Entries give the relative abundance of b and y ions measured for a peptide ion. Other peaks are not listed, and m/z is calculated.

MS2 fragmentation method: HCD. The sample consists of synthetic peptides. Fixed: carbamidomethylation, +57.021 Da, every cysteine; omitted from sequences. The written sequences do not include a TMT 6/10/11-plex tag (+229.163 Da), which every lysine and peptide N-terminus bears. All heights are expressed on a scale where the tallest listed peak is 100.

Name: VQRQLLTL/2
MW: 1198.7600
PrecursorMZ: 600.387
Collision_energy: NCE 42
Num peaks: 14
132.102 22 y1
233.150 75 y2
329.239 67 b1
371.232 98 b4^2
427.774 100 b5^2
457.297 55 b2
484.316 67 b6^2
534.840 33 b7^2
613.398 53 b3
741.457 13 b4
743.477 9 y6
854.541 22 b5
871.536 24 y7
967.625 11 b6

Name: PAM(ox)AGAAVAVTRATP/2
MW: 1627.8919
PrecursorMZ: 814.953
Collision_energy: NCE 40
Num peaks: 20
116.071 29 y1
217.118 15 y2
327.223 11 b1
398.260 100 b2
444.257 24 y4
545.304 31 y5
616.333 5 b4
644.373 7 y6
671.379 11 b12^2
673.354 10 b5
715.410 20 y7
744.391 19 b6
814.478 22 y8
815.428 59 b7
885.515 21 y9
914.497 13 b8
956.552 13 y10
985.534 20 b9
1013.574 44 y11
1084.611 67 y12

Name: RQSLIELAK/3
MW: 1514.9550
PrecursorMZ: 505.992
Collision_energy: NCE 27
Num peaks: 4
447.313 50 y2
478.790 100 b6^2
535.332 50 b7^2
560.397 50 y3

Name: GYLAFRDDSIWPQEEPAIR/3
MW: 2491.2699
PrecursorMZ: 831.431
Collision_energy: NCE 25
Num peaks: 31
175.119 18 y1
287.192 2 b1
456.293 41 y4
469.276 4 b6^2
470.248 19 y8^2
526.790 14 b7^2
563.288 11 y9^2
584.303 100 b8^2
585.336 16 y5
627.819 6 b9^2
634.376 3 b4
684.361 16 b10^2
714.378 4 y6
777.401 55 b11^2
781.445 4 b5
889.957 5 b13^2
929.958 3 y15^2
939.489 34 y8
954.478 24 b14^2
965.476 4 y16^2
1018.999 61 b15^2
1022.018 3 y17^2
1103.044 9 b17^2
1103.550 11 y18^2
1125.569 9 y9
1159.586 20 b18^2
1167.600 12 b8
1325.685 36 y11
1367.716 4 b10
1440.712 4 y12
1553.795 5 b11

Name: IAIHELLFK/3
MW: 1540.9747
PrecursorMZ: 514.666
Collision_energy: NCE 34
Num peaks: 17
318.718 5 y3^2
332.721 51 b4^2
343.254 1 b1
376.276 19 y1
397.242 100 b5^2
414.291 10 b2
439.781 9 y5^2
453.784 39 b6^2
508.311 2 y6^2
510.326 8 b7^2
523.344 54 y2
527.375 44 b3
636.428 36 y3
664.434 6 b4
749.512 18 y4
793.477 4 b5
878.555 8 y5

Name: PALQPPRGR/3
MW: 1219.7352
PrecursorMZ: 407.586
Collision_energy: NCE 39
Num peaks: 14
175.119 95 y1
232.140 22 y2
291.677 27 y5^2
327.223 6 b1
355.706 9 y6^2
412.248 12 y7^2
447.767 15 y8^2
485.294 12 y4
511.344 100 b3
582.347 66 y5
639.403 27 b4
710.406 14 y6
823.490 8 y7
894.527 12 y8

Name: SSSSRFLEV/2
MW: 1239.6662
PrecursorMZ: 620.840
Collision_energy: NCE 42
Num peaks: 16
118.086 12 y1
247.129 8 y2
317.202 32 b1
360.213 4 y3
367.703 100 b5^2
404.234 26 b2
441.238 20 b6^2
491.266 58 b3
497.780 20 b7^2
507.281 16 y4
562.301 48 b8^2
578.298 40 b4
663.382 4 y5
750.414 10 y6
837.446 34 y7
924.479 16 y8

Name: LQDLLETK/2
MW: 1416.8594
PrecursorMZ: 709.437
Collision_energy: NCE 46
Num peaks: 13
343.254 36 b1
376.276 23 y1
471.313 17 b2
477.323 23 y2
586.340 100 b3
606.366 12 y3
699.424 23 b4
719.450 9 y4
812.508 11 b5
832.534 7 y5
941.551 6 b6
947.561 3 y6
1075.620 2 y7

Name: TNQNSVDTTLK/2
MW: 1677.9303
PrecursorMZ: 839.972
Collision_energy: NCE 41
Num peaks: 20
331.218 47 b1
376.276 100 y1
445.261 47 b2
489.360 40 y2
573.319 39 b3
590.407 26 y3
687.362 41 b4
691.455 61 y4
774.394 42 b5
806.482 29 y5
873.463 16 b6
905.551 9 y6
988.490 57 b7
992.583 11 y7
1089.537 13 b8
1106.625 7 y8
1190.585 8 b9
1234.684 2 y9
1303.669 4 b10
1348.727 3 y10

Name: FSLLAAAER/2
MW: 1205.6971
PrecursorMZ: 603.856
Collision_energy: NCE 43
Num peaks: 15
175.119 100 y1
304.162 6 y2
375.199 6 y3
377.239 23 b1
446.236 8 y4
464.271 31 b2
517.273 9 y5
577.355 41 b3
630.357 7 y6
690.439 33 b4
743.441 5 y7
761.476 28 b5
830.473 12 y8
832.513 13 b6
903.550 3 b7

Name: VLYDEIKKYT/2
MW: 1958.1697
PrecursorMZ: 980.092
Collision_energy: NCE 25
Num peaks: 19
329.239 25 b1
442.323 16 b2
555.868 7 y5^2
605.386 10 b3
620.389 48 y6^2
640.387 10 y3
677.903 4 y7^2
720.413 33 b4
815.976 12 y9^2
839.031 44 b8^2
849.456 8 b5
920.563 100 b9^2
962.540 11 b6
997.645 9 y4
1110.729 5 y5
1239.771 21 y6
1354.798 7 y7
1517.862 7 y8
1630.946 4 y9

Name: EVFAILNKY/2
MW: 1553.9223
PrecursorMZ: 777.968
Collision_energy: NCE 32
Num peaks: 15
359.213 75 b1
458.281 62 b2
539.339 25 y2
605.350 62 b3
653.382 62 y3
676.387 100 b4
687.431 75 b8^2
766.466 100 y4
789.471 100 b5
879.550 50 y5
902.555 50 b6
950.587 62 y6
1016.598 25 b7
1097.656 88 y7
1196.724 50 y8

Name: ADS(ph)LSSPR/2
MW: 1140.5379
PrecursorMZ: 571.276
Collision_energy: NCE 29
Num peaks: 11
175.119 22 y1
272.172 100 y2
301.207 10 b1
359.204 37 y3
416.234 52 b2
446.236 22 y4
559.320 61 y5
583.233 5 b3
726.318 13 y6
783.349 6 b5
870.381 7 b6